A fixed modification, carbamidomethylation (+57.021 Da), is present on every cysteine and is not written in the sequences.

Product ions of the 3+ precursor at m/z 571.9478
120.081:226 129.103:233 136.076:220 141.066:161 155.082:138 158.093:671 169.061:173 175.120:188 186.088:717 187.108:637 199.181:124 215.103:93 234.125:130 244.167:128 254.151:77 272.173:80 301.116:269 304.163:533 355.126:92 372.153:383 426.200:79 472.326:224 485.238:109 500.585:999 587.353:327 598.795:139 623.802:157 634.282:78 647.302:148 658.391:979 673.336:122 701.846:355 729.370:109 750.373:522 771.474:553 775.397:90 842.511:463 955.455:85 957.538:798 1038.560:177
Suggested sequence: DVPGVGDDALKDLDER
Estimated confidence: 0.99
Elemental formula: C71H116N20O29
Calculated monoisotopic mass: 1712.8217 Da
Error: -0.1 ppm
Bonds covered: 8 of 15
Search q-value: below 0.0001
Matched peaks: y14+++ 500.585; y1-NH3 158.093; a2 187.108; y2 304.163; y14++ 750.373; y13++ 701.846; y1 175.120; y11++ 623.802; y5 647.302; y12++ 673.336; b2 215.103; y6 775.397; internal PGVGD 426.200; internal VPG 254.151
Further peaks fit a co-eluting peptide: NADALADALIR, charge 2, m/z 571.81; its peaks: b2 186.088; b3 301.116; b4 372.153; y4 472.326; b5 485.238; y5 587.353; y6 658.391; y7 771.474; y8 842.511; y9 957.538

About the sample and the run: Experimental condition: organism: mouse cecal microbiota; treatment: 100% U-13C glucose labelling; medium: deoxygenated M9 medium with 0.3 g/L sodium thioglycolate; setting: anaerobic incubation. The digest was prepared with trypsin. Fragmentation was carried out by HCD, with Orbitrap Fusion Lumos as the instrument.